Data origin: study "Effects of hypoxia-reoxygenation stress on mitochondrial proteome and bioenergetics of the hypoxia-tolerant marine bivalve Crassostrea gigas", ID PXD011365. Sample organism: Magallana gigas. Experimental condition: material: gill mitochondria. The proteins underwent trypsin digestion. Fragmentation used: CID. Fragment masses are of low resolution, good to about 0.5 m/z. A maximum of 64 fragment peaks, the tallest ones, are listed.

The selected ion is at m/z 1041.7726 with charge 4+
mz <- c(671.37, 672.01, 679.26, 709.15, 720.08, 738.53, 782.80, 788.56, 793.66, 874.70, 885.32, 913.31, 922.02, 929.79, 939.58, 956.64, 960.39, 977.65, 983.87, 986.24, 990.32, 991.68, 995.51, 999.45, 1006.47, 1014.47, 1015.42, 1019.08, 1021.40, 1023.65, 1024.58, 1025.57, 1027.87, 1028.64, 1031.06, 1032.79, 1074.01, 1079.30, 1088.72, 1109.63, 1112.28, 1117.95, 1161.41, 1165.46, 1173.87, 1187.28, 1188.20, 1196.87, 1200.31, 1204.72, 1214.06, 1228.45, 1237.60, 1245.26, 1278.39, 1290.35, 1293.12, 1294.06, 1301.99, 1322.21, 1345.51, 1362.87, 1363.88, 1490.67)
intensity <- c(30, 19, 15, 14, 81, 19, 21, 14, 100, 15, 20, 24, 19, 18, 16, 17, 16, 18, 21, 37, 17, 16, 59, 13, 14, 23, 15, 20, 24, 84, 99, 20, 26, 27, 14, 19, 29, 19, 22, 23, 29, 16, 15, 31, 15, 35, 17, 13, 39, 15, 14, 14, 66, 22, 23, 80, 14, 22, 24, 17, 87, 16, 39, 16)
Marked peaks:
1204.72	y10
671.37	y11(2+)
720.08	y12(2+)
793.66	y13(2+)
922.02	y15(2+)
995.51	y16(2+)
1109.63	y18(2+)
1173.87	y19(2+)
1237.60	y21(2+)
1301.99	y22(2+)
1345.51	y23(2+)
1322.21	y36(3+)
960.39	b9
1290.35	b25(2+)
1363.88	b26(2+)
1200.31	y32(3+) or y20-H2O(2+)
Sequences that fit: {"SIGPLVFVFTGSGNVSQGAQEVFQEFPHEYIEPESLPK": "very likely"}
Mods: none | Formula: C192H283N45O59 | Calculated mass: 4163.0528 Da | Mass error: +2.0 ppm | Intensity explained: 40% | Backbone bonds with an ion: 13 of 37 | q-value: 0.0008 | Observed mass: 4163.061 Da | Residues whose order the peaks leave open: S1-I2, G3-F9, T10-V15, G18-A19, E21-V22, Q24-E25, E29-K38